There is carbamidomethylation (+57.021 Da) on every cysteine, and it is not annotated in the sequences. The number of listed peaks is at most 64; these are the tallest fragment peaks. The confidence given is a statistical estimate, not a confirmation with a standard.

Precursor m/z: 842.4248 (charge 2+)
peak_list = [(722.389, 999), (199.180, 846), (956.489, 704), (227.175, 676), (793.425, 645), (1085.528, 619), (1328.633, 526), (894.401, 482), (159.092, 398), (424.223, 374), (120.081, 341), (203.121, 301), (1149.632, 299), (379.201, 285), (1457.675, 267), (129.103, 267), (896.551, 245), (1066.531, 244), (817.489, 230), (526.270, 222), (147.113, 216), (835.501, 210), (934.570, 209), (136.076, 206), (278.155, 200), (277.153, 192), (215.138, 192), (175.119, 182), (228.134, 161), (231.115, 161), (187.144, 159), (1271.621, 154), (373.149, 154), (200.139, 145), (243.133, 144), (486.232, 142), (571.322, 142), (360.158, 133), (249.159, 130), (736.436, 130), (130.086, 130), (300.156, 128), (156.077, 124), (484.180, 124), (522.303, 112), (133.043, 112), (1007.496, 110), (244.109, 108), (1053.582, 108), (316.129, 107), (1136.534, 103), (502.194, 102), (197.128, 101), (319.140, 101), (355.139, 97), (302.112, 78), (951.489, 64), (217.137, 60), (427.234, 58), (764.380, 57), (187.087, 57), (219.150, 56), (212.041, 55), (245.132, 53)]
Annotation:
147.113 y1 +K
278.155 y2 +M
379.201 y3 +T
526.270 y4 +F
722.389 y6 +PV
793.425 y7 +A
956.489 y8 +Y
1085.528 y9 +E
1271.621 y10 +W
1328.633 y11 +G
1457.675 y12 +E
227.175 b2 +LL
129.103 y1-H2O
130.086 y1-NH3
199.180 a2
197.128 internal-PV
215.138 internal-LE-CO
243.133 internal-LE
244.109 internal-GW
300.156 internal-LEG
316.129 internal-WE
355.139 internal-EGW-H2O
373.149 internal-EGW
486.232 internal-LEGW
502.194 internal-EGWE
120.081 imm(F)
136.076 imm(Y)
159.092 imm(W)
Peptide: LLEGWEYAPVFTMK [0.99]
Modifications: none; Molecular formula: C81H118N16O21S; Theoretical neutral mass: 1682.8378 Da; Mass error: -1.6 ppm; Bonds covered: 11 of 13; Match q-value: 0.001; From protein: C2 domain-containing protein (NEMVEDRAFT_v1g98802, A7RZG6); Location: 851-864; Taxon: Nematostella vectensis; Observed mass: 1682.835 Da; Termini: one end was not made by the enzyme; Residues whose order the peaks leave open: P9-V10

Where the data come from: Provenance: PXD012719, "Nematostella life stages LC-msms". organism=Nematostella vectensis. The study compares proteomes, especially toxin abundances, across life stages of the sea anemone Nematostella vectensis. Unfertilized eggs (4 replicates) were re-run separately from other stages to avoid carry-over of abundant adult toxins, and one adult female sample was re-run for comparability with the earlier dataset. Digested with trypsin. The instrument used was Q Exactive. These are deconvoluted peaks, so an ion of higher charge, the precursor included, can appear at its 1+ m/z.